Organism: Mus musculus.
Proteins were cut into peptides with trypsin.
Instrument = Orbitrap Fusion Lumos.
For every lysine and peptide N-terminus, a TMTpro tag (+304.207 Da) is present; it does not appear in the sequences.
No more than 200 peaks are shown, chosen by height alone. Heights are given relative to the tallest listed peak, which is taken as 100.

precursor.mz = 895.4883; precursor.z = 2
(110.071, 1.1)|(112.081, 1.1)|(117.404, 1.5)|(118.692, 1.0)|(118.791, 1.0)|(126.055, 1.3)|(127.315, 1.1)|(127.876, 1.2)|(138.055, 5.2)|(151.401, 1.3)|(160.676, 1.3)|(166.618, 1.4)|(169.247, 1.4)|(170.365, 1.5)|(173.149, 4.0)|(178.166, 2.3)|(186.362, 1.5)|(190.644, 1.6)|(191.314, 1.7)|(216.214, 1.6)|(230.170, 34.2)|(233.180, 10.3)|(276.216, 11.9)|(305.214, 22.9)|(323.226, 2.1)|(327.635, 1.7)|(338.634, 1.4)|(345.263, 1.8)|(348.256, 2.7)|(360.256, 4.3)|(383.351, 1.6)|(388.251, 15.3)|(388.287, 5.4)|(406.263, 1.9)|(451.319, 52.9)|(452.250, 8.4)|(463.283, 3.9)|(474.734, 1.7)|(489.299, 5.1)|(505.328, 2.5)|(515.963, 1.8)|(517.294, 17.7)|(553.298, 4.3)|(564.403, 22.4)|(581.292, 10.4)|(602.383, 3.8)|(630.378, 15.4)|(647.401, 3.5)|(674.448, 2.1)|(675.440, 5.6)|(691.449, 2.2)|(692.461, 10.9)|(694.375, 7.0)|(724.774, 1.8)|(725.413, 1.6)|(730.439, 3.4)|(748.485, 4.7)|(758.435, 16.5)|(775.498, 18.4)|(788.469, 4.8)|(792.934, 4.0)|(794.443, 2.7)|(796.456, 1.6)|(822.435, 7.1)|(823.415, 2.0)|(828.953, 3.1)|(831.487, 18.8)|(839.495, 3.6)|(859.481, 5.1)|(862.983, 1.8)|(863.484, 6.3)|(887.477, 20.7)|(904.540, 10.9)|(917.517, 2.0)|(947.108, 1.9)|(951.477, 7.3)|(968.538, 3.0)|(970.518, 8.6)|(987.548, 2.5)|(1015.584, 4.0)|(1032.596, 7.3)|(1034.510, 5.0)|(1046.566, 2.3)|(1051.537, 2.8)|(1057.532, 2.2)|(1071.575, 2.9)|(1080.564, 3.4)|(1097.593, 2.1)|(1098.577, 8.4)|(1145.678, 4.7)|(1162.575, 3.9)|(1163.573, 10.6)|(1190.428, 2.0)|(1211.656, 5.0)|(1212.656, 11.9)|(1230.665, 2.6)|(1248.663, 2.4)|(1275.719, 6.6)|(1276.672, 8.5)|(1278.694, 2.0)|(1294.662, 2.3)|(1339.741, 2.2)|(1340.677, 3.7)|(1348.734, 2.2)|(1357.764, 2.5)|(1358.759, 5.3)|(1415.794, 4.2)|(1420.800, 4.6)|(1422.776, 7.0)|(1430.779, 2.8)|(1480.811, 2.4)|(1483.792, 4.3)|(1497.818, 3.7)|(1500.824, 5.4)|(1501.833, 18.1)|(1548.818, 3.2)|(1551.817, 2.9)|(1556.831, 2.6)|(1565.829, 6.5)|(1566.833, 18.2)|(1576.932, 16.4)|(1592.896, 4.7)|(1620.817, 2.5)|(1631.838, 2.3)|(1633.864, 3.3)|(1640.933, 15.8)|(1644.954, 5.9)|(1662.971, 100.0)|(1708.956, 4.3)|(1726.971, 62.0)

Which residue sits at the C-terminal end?
Lysine [K].

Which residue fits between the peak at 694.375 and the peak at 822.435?
The match is glutamine (Q): gap 128.060, residue mass 128.059.

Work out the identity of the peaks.
y1 = 451.32, y2 = 564.40, y3 = 692.46, y4 = 839.50, y5 = 968.54, b1 = 452.25, b2 = 581.29, b3 = 694.38, b4 = 822.44, b5 = 951.48, y3-H2O = 674.45, y3-NH3 = 675.44, y4-CH4SO = 775.50, y5-CH4SO = 904.54, y6-CH4SO = 1032.60, y7-CH4SO = 1145.68, b2-CH4SO = 517.29, b3-CH4SO = 630.38, b4-CH4SO = 758.44, b5-CH4SO = 887.48, b6-CH4SO = 1034.51, b7-CH4SO = 1162.58, a2 = 553.30, a4 = 794.44, p-CH4SO²⁺ = 863.48, intact tag = 305.21

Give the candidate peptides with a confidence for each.
M(+15.99)ELQEM(+15.99)QLK, 0.99